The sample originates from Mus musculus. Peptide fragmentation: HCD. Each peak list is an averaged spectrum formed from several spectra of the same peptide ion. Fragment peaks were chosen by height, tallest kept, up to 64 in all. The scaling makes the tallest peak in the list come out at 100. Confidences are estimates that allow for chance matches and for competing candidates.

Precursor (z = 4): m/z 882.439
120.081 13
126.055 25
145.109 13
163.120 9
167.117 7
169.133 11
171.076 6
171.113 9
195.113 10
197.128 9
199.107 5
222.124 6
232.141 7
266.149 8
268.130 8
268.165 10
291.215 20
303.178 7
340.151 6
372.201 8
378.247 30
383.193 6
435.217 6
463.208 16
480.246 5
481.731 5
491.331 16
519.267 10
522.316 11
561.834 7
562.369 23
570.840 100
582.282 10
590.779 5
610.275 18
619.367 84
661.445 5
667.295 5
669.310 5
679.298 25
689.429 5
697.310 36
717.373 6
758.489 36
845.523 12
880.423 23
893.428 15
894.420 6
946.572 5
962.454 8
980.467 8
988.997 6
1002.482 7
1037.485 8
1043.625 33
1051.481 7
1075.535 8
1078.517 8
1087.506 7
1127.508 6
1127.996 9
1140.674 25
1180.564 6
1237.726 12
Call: [+144.1021]-SAC[+57.0215]FSPVSLSPRPC[+57.0215]S[+79.9663]PFSTPPPTSPVALSK[+144.1021] [confident, 98%]
Molecular formula: C148[13C]6H245N38[15N]2O48PS2 | Bonds covered: 21 of 29 | Protein: PDZ and LIM domain protein 2 (Pdlim2, Q8R1G6) | Order not fixed by the main ion series: P6-V7, L9-S10, P11-R12, P13-F17, S18-T19
Ions assigned:
120.081 13 imm. F
126.055 25 unassigned
145.109 13 intact tag
163.120 9 unassigned
167.117 7 int PP-CO
169.133 11 int PV-CO
171.076 6 unassigned
171.113 9 int VA
195.113 10 int PP
197.128 9 int PV
199.107 5 int TP
222.124 6 unassigned
232.141 7 b1
266.149 8 unassigned
268.130 8 unassigned
268.165 10 int PVA
291.215 20 y1
303.178 7 b2
340.151 6 unassigned
372.201 8 unassigned
378.247 30 y2
383.193 6 int STPP
435.217 6 a3
463.208 16 b3
480.246 5 int PPPTS
481.731 5 unassigned
491.331 16 y3
519.267 10 unassigned
522.316 11 y9^2
561.834 7 y10-H2O^2
562.369 23 y4
570.840 100 y10^2
582.282 10 a4
590.779 5 unassigned
610.275 18 b4
619.367 84 y11^2
661.445 5 y5
667.295 5 unassigned
669.310 5 a5
679.298 25 b5-H2O
689.429 5 unassigned
697.310 36 b5
717.373 6 b12^2
758.489 36 y6
845.523 12 y7
880.423 23 b15-H3PO4^2
893.428 15 b7
894.420 6 b7 isotope
946.572 5 y8
962.454 8 b8-H2O
980.467 8 b8
988.997 6 unassigned
1002.482 7 b17-H3PO4^2
1037.485 8 unassigned
1043.625 33 y9
1051.481 7 b17^2
1075.535 8 y28^3
1078.517 8 unassigned
1087.506 7 unassigned
1127.508 6 unassigned
1127.996 9 unassigned
1140.674 25 y10
1180.564 6 b10
1237.726 12 y11